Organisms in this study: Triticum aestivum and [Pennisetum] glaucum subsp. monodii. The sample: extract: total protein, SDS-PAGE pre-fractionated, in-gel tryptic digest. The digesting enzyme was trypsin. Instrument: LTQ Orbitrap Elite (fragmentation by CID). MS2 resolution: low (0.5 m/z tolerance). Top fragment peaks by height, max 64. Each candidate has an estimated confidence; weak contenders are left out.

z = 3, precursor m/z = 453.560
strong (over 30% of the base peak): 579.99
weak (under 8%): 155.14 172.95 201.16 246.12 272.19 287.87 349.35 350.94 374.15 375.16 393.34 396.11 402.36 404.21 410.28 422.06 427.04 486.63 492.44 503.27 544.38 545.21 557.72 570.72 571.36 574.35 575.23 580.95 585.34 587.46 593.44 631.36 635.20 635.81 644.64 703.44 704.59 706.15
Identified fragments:
246.12: y2 +AR
375.16: y3 +E
503.27: y4 +Q
574.35: y5 +A
287.87: y5++
703.44: y6 +E
544.38: y9++ +DRL
579.99: y10++ +A
644.64: y11++ +E
201.16: b2 +AE
393.34: b7++
575.23: y5 isotope
Candidates:
1) AEADRLEAQEAR, very high, 99%
PTMs: none
Formula: C54H91N19O22
Calculated mass: 1357.6586 Da
Matched intensity: 73%
Backbone bonds with an ion: 8 of 11
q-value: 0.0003
Observed mass: 1357.658 Da
Residues whose order the peaks leave open: D4-L6, A11-R12